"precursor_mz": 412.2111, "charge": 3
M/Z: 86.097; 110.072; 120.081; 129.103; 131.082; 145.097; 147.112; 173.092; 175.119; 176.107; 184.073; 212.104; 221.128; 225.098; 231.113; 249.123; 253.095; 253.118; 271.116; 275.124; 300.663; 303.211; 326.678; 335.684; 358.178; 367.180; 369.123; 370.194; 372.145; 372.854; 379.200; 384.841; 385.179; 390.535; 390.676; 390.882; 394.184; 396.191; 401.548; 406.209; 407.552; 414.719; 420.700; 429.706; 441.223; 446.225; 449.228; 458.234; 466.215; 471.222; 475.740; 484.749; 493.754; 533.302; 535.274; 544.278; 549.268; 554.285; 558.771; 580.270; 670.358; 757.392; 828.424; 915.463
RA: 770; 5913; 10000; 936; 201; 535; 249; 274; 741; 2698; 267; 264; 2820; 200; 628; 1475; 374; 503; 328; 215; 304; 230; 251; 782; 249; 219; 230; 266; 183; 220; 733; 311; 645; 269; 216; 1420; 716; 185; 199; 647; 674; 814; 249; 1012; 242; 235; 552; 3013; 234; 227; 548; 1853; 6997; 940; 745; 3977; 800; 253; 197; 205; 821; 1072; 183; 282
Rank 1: FTASASHTERK
Reliability: high, 99%
Mods: none
Mass error: +1.0 ppm
Explained intensity: 74%
Organism: Homo sapiens
Neutral mass: 1233.611 Da
Order taken from the database: T8-E9
Assigned peaks: y1 at 147.112; y2 at 303.211; y4 at 533.302; y5 at 670.358; y5²⁺ at 335.684; y6 at 757.392; y6²⁺ at 379.200; y7 at 828.424; y7²⁺ at 414.719; y8 at 915.463; y8²⁺ at 458.234; y9²⁺ at 493.754; y10²⁺ at 544.278; b2 at 249.123; y1-H2O at 129.103; y5-H2O²⁺ at 326.678; y6-H2O²⁺ at 370.194; y8-H2O²⁺ at 449.228; y9-H2O²⁺ at 484.749; y10-H2O²⁺ at 535.274; b2-H2O at 231.113; a2 at 221.128; p-H2O³⁺ at 406.209; int(TA-CO) at 145.097; int(TA) at 173.092; int(SH) at 225.098; immonium H at 110.072; immonium F at 120.081

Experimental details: Species sampled: Homo sapiens. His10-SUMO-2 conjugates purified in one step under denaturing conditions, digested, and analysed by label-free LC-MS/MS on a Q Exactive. Experimental condition: strain: U2OS; treatment: hydroxyurea; time: 2 h; extract: His10-SUMO-2 conjugate purification (denaturing). Enzyme: trypsin. Fragmentation: HCD.